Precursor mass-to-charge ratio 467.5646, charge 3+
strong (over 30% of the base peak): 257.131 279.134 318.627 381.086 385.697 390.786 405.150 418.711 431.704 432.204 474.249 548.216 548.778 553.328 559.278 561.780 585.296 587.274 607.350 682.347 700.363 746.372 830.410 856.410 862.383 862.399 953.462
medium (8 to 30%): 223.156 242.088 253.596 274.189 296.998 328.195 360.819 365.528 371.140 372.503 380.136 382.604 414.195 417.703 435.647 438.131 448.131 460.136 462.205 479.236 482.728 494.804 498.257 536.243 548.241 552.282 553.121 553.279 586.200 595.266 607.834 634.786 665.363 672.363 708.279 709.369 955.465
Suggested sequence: unidentified
Precursor neutral mass: 1399.672 Da

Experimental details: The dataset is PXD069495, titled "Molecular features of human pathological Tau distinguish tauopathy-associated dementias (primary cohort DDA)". Source species: Homo sapiens. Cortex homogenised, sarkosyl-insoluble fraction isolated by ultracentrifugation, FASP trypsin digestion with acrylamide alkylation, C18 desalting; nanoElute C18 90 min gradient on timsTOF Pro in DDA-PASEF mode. Recorded for this sample: material: cerebral cortex; clinical group: chronic traumatic encephalopathy; extract: sarkosyl-insoluble fraction. The proteins were cleaved with trypsin. MS instrument: timsTOF Pro.